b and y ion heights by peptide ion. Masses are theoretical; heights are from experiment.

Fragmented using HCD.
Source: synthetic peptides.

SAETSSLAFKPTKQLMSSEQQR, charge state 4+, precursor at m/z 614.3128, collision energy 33
<peaks>
> 159.076; 100 b2
> 175.119; 16 y1
> 288.119; 12 b3
> 303.178; 5 y2
> 431.236; 15 y3
> 553.767; 5 y9^2
> 560.279; 14 y4
> 560.288; 14 b11^2
> 617.814; 9 y10^2
> 631.340; 7 y16^3
> 632.324; 5 b18^3
> 647.311; 37 y5
> 660.351; 11 y17^3
> 689.362; 26 y18^3
> 723.044; 38 y19^3
> 734.343; 85 y6
> 760.711; 19 b21^3
> 766.058; 21 y20^3
> 780.912; 26 y13^2
> 854.446; 29 y14^2
> 865.383; 71 y7
> 889.965; 41 y15^2
> 946.507; 15 y16^2
> 978.467; 34 y8
> 990.023; 13 y17^2
> 1033.539; 23 y18^2
> 1076.533; 10 b20^2
> 1106.526; 12 y9
> 1432.721; 21 y12
</peaks>

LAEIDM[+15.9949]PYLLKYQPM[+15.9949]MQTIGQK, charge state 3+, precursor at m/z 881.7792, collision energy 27
<peaks>
> 147.113; 18 y1
> 185.128; 78 b2
> 314.171; 89 b3
> 332.193; 17 y3
> 427.255; 17 b4
> 525.260; 37 y9^2
> 542.282; 17 b5
> 674.383; 10 y6
> 689.317; 19 b6
> 734.868; 16 y12^2
> 791.410; 21 y13^2
> 929.484; 15 y15^2
> 949.434; 15 b8
> 978.010; 100 y16^2
> 1049.506; 97 b17^2
> 1049.512; 97 y9
> 1051.528; 46 y17^2
> 1109.041; 47 y18^2
> 1165.583; 32 y19^2
> 1230.105; 17 y20^2
> 1265.623; 9 y21^2
> 1340.634; 16 y11
> 1594.819; 11 b13
</peaks>

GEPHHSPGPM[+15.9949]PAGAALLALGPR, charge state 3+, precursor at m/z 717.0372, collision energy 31
<peaks>
> 175.119; 15 y1
> 187.071; 15 b2
> 329.193; 21 y3
> 400.178; 11 b8^2
> 421.183; 8 b4
> 442.277; 13 y4
> 448.704; 26 b9^2
> 513.314; 21 y5
> 522.222; 74 b10^2
> 553.838; 32 y12^2
> 558.242; 13 b5
> 570.748; 6 b11^2
> 606.267; 17 b12^2
> 626.398; 29 y6
> 634.777; 12 b13^2
> 645.274; 18 b6
> 670.296; 13 b14^2
> 675.882; 6 y14^2
> 705.815; 9 b15^2
> 739.482; 27 y7
> 752.919; 16 y16^2
> 762.357; 7 b16^2
> 799.348; 21 b8
> 810.520; 40 y8
> 854.417; 9 b18^2
> 864.964; 7 y18^2
> 881.557; 15 y9
> 938.578; 75 y10
> 1009.615; 17 y11
> 1043.436; 23 b10
> 1106.668; 100 y12
</peaks>